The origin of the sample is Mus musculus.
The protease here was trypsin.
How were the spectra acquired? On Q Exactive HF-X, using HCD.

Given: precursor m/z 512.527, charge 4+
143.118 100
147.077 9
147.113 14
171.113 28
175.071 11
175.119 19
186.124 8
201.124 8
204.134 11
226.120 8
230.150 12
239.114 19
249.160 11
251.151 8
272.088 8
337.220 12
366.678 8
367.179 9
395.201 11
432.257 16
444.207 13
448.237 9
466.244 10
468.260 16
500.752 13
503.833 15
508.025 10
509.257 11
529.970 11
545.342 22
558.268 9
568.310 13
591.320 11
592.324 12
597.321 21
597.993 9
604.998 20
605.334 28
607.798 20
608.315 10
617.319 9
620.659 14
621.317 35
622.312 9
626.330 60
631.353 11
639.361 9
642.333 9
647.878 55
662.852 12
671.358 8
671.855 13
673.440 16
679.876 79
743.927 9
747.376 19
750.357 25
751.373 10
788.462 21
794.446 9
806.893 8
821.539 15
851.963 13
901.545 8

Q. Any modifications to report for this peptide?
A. Yes, this peptide carries oxidation on M9.

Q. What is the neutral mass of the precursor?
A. M = (m/z − 1.00728) × 4 = 2046.079 Da.

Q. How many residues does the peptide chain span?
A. 18 residues long.

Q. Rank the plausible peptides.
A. GLSSDTKPM[+15.9949]VNLDKLKER (confidence 99%)

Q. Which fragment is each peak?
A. {"y1": 175.119, "y3": 432.257, "y4": 545.342, "y5": 673.440, "y5++": 337.220, "y6": 788.462, "y7": 901.545, "y10++": 631.353, "y11++": 679.876, "y12++": 743.927, "y13++": 794.446, "y13+++": 529.970, "y14++": 851.963, "y14+++": 568.310, "y15+++": 597.321, "y16+++": 626.330, "b2": 171.113, "y11-CH4SO++": 647.878, "y11-NH3++": 671.358, "b12-H2O++": 621.317, "a2": 143.118, "a3": 230.150, "parent-H2O++++": 508.025, "int SS-CO": 147.077, "int SS": 175.071, "int LS": 201.124, "y11-NH3++ 13C": 671.855}

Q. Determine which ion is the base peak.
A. The peak at m/z 143.118 is a2: the first 2 residues (GL), charge 1+, minus CO.

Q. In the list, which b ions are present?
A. b2.